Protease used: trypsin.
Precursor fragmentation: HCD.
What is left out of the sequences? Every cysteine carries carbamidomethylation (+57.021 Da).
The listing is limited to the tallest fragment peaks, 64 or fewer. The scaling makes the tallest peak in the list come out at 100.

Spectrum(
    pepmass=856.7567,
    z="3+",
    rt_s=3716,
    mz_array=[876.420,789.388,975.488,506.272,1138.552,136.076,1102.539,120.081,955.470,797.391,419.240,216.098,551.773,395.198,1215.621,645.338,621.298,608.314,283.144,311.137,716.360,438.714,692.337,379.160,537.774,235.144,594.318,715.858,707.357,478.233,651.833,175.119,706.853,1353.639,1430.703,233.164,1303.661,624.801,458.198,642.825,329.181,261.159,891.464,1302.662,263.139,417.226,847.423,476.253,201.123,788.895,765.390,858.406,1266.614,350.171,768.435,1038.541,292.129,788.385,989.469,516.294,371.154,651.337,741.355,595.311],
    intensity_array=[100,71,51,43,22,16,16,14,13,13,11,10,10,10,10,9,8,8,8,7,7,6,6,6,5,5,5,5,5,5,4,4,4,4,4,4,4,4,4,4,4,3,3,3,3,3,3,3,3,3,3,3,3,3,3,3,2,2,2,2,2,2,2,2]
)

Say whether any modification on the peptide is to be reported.
Yes, record oxidation on M2.

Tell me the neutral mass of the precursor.
Result 2567.248 Da; calc: (m/z − 1.00728) × 3.

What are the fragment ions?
[(175.12, "y1"), (419.24, "y3"), (506.27, "y4"), (621.30, "y5"), (692.34, "y6"), (789.39, "y7"), (395.20, "y7 2+"), (876.42, "y8"), (438.71, "y8 2+"), (975.49, "y9"), (1138.55, "y10"), (1266.61, "y11"), (1353.64, "y12"), (417.23, "b3"), (516.29, "b4"), (645.34, "b5"), (955.47, "b7"), (1102.54, "b8"), (551.77, "b8 2+"), (1215.62, "b9"), (608.31, "b9 2+"), (1302.66, "b10"), (651.83, "b10 2+"), (1430.70, "b11"), (715.86, "b11 2+"), (797.39, "b12 2+"), (858.41, "y8-H2O"), (624.80, "y11-H2O 2+"), (1038.54, "b8-CH4SO"), (642.83, "b10-H2O 2+"), (706.85, "b11-H2O 2+"), (788.39, "b12-H2O 2+"), (201.12, "internal-LS"), (216.10, "internal-SQ"), (233.16, "internal-FL-CO"), (235.14, "internal-YV-CO"), (261.16, "internal-FL"), (263.14, "internal-YV"), (283.14, "internal-FY-CO"), (292.13, "internal-QY"), (311.14, "internal-FY"), (329.18, "internal-LSQ"), (350.17, "internal-YVS"), (371.15, "internal-SPAD"), (379.16, "internal-SQY"), (476.25, "internal-FLSQ"), (478.23, "internal-SQYV"), (120.08, "F immonium"), (136.08, "Y immonium"), (707.36, "b11-H2O 2+ M+1"), (716.36, "b11 2+ M+1"), (1303.66, "b10 M+1")]

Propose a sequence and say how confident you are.
IM(ox)RVEFYFLSQYVSPADSPFR - confident, 99%

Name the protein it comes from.
Transferrin receptor protein 2 (TFR2, Q9UP52), residues 710 to 730.

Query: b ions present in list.
b3, b4, b5, b7, b8, b9, b10, b11 and b12.